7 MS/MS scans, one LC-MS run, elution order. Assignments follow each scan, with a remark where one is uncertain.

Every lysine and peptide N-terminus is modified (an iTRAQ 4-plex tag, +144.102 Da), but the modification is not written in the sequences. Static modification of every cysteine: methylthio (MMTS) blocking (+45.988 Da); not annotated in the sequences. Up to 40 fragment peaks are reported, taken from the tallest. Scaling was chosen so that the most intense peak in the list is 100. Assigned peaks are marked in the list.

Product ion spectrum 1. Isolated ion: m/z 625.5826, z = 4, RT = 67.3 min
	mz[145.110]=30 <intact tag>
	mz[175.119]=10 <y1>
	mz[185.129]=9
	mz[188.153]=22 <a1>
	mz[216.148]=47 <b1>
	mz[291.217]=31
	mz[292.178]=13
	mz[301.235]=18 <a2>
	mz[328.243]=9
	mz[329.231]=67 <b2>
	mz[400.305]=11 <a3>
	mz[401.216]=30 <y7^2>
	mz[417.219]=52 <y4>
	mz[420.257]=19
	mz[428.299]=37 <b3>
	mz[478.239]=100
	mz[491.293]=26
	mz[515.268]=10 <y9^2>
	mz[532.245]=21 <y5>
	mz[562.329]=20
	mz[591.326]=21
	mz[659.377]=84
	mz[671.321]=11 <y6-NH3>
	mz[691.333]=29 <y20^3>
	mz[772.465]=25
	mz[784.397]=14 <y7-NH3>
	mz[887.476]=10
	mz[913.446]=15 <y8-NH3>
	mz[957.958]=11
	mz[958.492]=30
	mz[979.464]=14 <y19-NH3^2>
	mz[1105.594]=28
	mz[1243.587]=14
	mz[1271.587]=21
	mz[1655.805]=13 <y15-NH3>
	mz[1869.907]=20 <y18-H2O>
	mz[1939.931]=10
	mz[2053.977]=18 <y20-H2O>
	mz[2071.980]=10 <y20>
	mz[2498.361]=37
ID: AIVPSGASTGEREAVELRDGGQR
How sure: high, 90%
Calculated mass: 2498.2959 Da; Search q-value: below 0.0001; Protein match: Enolase (eno, B5EPM7); Measured neutral mass: 2498.301 Da
Probably co-isolated: FADLPAAEK, charge 2, m/z 625.35; its peaks: y2 420.257, b3 478.239, y3 491.293, y4 562.329, b4 591.326, y6 772.465

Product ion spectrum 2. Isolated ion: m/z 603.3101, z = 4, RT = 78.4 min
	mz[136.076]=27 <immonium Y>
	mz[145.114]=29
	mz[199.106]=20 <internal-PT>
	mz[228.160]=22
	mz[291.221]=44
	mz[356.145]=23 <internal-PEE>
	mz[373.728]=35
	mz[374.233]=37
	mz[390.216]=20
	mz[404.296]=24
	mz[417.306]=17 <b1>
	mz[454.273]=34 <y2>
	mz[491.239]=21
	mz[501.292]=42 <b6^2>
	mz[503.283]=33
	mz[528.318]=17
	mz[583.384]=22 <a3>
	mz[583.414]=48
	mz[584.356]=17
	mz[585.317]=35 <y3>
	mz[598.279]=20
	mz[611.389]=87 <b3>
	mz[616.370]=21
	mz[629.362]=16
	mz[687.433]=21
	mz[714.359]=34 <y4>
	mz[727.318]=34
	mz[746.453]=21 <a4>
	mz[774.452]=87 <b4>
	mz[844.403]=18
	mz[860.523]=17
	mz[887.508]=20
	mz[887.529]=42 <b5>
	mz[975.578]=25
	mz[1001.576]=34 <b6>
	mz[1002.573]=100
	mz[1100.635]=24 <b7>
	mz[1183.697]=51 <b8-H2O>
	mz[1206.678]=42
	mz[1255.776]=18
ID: KGHYLNVTAPTPEEMYK
How sure: high, 90%
Calculated mass: 2409.2728 Da; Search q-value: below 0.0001; Measured neutral mass: 2409.211 Da

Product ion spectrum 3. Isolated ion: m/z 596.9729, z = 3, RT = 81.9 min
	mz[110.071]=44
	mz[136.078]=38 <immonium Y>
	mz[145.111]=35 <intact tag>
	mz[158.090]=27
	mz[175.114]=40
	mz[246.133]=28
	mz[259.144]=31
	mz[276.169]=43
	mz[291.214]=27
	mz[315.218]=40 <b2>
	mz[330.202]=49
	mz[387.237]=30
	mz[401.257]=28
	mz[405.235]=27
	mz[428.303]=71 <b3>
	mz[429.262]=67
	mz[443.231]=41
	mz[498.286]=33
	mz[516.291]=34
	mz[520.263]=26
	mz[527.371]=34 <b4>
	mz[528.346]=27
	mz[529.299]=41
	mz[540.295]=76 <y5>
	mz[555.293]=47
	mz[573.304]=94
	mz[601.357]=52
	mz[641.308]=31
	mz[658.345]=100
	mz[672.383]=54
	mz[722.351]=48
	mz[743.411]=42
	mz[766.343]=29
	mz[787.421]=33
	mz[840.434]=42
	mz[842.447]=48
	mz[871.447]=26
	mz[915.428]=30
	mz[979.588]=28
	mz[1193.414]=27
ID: VALVYGQMNEPPGNR
How sure: high, 90%
Calculated mass: 1787.9110 Da; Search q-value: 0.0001; Protein match: ATP synthase subunit beta (atpD, A0A2W1K1F3); Measured neutral mass: 1787.897 Da

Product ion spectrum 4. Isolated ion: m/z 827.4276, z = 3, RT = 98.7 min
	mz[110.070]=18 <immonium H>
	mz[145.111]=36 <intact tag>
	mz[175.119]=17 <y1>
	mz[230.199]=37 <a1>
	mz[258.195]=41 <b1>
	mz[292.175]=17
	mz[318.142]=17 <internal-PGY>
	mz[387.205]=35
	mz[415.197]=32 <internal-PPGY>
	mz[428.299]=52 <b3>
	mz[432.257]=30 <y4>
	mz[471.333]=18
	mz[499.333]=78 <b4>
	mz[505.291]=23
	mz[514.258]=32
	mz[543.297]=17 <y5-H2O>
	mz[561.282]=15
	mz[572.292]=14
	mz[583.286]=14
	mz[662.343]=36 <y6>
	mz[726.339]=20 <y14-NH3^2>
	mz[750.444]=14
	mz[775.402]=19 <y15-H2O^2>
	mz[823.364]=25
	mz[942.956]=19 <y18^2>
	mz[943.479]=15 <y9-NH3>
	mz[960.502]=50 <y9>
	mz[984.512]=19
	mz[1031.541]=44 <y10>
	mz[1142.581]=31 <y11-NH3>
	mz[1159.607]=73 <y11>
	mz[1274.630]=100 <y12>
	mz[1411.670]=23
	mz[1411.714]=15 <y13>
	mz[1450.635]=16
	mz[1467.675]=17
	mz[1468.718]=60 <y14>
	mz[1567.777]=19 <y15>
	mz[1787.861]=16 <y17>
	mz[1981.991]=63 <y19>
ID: LIGAPPGYVGHDQAGQLTEAVSR
How sure: very high, 99%
Calculated mass: 2479.2941 Da; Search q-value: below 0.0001; Protein match: ATP-dependent Clp protease ATP-binding subunit ClpA (clpA, A0A179BIN7); Measured neutral mass: 2479.261 Da

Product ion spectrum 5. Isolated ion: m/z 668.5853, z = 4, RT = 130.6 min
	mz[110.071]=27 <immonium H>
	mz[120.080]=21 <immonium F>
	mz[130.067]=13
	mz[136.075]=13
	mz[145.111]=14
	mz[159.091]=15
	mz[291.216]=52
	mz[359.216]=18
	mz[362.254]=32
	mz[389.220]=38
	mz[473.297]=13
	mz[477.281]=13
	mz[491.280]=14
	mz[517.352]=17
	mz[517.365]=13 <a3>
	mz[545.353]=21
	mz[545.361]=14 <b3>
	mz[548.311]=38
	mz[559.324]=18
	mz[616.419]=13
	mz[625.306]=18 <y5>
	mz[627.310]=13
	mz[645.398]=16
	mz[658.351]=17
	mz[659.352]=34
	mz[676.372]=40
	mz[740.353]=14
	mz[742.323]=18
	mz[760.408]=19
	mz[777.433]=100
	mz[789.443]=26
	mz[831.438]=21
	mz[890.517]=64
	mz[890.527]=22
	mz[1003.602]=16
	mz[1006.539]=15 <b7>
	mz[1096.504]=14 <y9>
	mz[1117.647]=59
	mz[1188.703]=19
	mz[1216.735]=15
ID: KGAVVCNIGHFDNEIDTAFMR
How sure: high, 90%
Calculated mass: 2670.2960 Da; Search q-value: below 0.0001; Protein match: Adenosylhomocysteinase (ahcY, A0A2W1K676); Measured neutral mass: 2670.312 Da
Probably co-isolated: RVVYDLINVIQGEAK, charge 3, m/z 669.06; its peaks: y1 291.216, y4 548.311, y5 676.372, b5 777.433, b6 890.517, b7 1003.602, b8 1117.647

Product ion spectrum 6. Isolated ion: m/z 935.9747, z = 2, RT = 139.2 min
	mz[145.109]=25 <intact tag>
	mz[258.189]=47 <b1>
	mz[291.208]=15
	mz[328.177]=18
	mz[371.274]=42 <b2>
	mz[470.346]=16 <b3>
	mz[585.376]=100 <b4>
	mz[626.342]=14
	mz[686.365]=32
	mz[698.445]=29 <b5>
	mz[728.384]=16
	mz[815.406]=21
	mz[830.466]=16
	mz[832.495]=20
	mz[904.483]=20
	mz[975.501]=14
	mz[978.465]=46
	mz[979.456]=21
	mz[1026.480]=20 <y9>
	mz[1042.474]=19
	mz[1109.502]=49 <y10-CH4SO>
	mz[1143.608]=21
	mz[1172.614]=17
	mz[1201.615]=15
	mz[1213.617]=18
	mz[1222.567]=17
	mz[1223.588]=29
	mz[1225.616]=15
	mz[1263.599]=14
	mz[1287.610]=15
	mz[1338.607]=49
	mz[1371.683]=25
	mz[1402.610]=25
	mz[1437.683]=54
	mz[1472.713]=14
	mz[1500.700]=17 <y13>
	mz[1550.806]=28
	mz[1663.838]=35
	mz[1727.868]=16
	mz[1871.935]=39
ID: LIVDLM[Oxidation]YEGGISNMR
How sure: low, 55%
Alternatives: LIVDLMYEGGISNM[Oxidation]R, very low, 35%
Protein match: Ketol-acid reductoisomerase (NADP(+)) (ilvC, B5EP52); Measured neutral mass: 1869.935 Da

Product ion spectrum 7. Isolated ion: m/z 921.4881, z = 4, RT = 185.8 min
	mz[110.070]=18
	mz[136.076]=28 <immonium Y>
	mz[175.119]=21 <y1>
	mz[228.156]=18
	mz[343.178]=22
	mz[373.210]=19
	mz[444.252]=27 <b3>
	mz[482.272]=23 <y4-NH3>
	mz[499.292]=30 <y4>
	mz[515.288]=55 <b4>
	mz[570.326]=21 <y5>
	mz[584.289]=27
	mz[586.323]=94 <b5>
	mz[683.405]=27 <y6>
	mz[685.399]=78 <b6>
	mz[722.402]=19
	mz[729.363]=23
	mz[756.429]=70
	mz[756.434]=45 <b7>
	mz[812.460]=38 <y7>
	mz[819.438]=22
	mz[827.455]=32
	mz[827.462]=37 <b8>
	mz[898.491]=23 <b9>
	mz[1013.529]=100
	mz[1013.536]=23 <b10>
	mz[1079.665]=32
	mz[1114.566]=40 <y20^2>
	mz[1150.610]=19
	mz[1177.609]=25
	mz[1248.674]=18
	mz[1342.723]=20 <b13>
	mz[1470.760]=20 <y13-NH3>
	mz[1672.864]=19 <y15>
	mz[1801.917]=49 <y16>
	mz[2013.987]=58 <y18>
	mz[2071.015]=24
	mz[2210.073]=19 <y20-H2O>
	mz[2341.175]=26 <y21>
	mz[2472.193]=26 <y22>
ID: EVAAAVAAADVVMILTPDEGQGALYRDEIAPNIR
How sure: high, 90%
Calculated mass: 3681.9158 Da; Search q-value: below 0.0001; Protein match: Ketol-acid reductoisomerase (NADP(+)) (ilvC, B5EP52); Measured neutral mass: 3681.923 Da

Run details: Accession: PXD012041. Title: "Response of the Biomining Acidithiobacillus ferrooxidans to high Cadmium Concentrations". The origin of the sample is Acidithiobacillus ferrooxidans ATCC 53993. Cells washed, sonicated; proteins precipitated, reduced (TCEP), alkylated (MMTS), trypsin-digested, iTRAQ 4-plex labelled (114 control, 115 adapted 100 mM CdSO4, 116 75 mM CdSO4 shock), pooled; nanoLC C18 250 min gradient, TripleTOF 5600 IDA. Recorded for this sample: strain: ATCC 53993; material: cells; itraq mix: control (114), adapted to 100 mM CdSO4 (115), 60 min shock in 75 mM CdSO4 (116). Peptides were produced with trypsin as the protease. The measurements were made on TripleTOF 5600.